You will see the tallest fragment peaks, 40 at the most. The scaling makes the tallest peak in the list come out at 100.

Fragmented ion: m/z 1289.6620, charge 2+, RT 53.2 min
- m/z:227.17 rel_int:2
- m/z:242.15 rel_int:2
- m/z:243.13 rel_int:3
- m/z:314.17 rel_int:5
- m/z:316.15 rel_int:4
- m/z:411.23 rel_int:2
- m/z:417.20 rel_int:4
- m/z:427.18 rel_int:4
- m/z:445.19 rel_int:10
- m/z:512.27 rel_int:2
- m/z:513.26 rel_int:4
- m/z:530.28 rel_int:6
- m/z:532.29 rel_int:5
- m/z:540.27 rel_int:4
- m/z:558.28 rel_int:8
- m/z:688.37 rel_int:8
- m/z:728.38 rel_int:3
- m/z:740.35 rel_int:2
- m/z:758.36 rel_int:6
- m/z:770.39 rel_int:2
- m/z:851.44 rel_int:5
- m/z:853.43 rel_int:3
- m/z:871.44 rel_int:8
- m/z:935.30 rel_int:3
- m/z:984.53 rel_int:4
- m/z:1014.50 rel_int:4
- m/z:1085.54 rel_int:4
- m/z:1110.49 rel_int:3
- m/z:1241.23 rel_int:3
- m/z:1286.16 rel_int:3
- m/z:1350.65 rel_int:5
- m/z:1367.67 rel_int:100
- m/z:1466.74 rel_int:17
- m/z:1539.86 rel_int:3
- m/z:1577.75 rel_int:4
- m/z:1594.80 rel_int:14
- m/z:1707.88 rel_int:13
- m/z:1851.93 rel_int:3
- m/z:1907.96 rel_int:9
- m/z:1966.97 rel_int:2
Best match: IESDLLGE[Methyl]LQVPANAYYGVQTQR (probable)
Modifications: methylation on E8; Formula: C114H180N30O38; Precursor mass error: +0.8 ppm; Share of listed intensity explained: 85%; Bonds covered: 14 of 22; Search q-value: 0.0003; Order not fixed by the main ion series: I1-E2, S3-D4, P12-N14, G18-V19, Q20-R23
Identified fragments: 532.29 = y4, 688.37 = y6, 851.44 = y7, 1014.50 = y8, 1085.54 = y9, 1367.67 = y12, 1466.74 = y13, 1594.80 = y14, 1707.88 = y15, 1907.96 = y17, 243.13 = b2, 445.19 = b4, 558.28 = b5, 728.38 = b7, 871.44 = b8, 984.53 = b9, 1350.65 = y12-NH3, 427.18 = b4-H2O, 540.27 = b5-H2O, 853.43 = b8-H2O, 417.20 = a4, 530.28 = a5, 227.17 = int(LL), 242.15 = int(LQ), 314.17 = int(LGE[Methyl]), 316.15 = int(SDL)

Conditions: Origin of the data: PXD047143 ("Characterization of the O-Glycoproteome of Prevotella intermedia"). The sample material stems from Prevotella intermedia ATCC 25611 = DSM 20706. Experimental condition: strain: ATCC 25611. Protease used: trypsin. Run on Orbitrap Fusion Lumos.